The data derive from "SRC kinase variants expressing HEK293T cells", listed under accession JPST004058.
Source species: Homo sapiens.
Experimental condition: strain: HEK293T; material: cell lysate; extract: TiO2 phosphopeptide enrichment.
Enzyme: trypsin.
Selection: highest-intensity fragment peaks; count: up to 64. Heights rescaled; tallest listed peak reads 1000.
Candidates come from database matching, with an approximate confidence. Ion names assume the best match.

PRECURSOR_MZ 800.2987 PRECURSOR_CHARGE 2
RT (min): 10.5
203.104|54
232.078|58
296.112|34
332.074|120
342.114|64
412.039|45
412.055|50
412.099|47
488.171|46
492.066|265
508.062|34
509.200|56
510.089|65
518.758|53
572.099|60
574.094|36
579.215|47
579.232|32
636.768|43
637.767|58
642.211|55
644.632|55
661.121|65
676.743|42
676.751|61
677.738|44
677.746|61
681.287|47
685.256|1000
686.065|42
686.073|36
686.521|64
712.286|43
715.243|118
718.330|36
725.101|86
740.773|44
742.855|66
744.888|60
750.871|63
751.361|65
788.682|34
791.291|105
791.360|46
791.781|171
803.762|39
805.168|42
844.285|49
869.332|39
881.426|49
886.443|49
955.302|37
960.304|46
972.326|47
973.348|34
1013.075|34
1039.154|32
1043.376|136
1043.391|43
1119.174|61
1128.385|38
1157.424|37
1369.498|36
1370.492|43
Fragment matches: 715.243 = y4, 844.285 = y5, 972.326 = y6, 1043.376 = y7, 1157.424 = y8, 579.215 = y8^2+, 1369.498 = y10, 685.256 = y10^2+, 1128.385 = b9, 955.302 = y6-17, 676.743 = y10-17^2+, 740.773 = y11-18^2+, 203.104 = a2, 791.291 = precursor-18^2+, 791.781 = precursor-17^2+, 1370.492 = y10 isotope
Proposed peptide: TEPDNAQEY[Phospho]C[Carbamidomethyl]HR, 99%
Modifications: phosphorylation on Y9 and carbamidomethylation on C10
Monoisotopic mass: 1598.5821 Da
Mass error: +0.5 ppm
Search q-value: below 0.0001
Organism: Homo sapiens
Measured neutral mass: 1598.583 Da
Stretches of unproven order: T1-E2, P3-D4, C10-R12